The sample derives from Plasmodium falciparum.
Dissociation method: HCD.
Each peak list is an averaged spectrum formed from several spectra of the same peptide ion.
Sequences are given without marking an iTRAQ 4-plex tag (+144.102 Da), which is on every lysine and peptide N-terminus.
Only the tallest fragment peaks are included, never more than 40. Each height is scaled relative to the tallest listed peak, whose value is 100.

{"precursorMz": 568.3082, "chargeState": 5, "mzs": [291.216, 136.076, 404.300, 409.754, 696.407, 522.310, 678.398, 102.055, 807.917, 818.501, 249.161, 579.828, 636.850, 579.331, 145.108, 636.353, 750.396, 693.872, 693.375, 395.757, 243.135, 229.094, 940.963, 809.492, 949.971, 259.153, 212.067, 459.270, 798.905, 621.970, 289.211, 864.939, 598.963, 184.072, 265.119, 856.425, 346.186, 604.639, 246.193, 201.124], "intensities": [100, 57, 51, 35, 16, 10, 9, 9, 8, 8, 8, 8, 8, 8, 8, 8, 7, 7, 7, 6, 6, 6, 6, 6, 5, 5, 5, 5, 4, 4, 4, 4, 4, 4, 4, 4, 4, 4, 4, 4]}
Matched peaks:
- 291.216: y1 +K
- 404.300: y2 +I
- 696.407: y4 +EY
- 809.492: y5 +L
- 259.153: b1 +N
- 346.186: b2 +S
- 459.270: b3 +L
- 818.501: b5 +SK
- 409.754: b5²⁺
- 522.310: b7²⁺ +PQ
- 579.331: b8²⁺ +N
- 636.353: b9²⁺ +N
- 693.375: b10²⁺ +N
- 750.396: b11²⁺ +N
- 678.398: y4-H2O
- 798.905: b12-NH3²⁺
- 949.971: b15-NH3²⁺
- 201.124: internal SL
- 229.094: internal NN
- 243.135: internal LE
- 102.055: E immonium
- 136.076: Y immonium
- 145.108: cleaved tag
- 579.828: b8²⁺ 13C
- 636.850: b9²⁺ 13C
- 693.872: b10²⁺ 13C
Proposed sequence: NSLSKPQNNNNNNTSLLEYIK
Conf.: very strong, 99%
PTMs: only the fixed ones | Calculated mass: 2836.5045 Da | Bond coverage: 13 of 20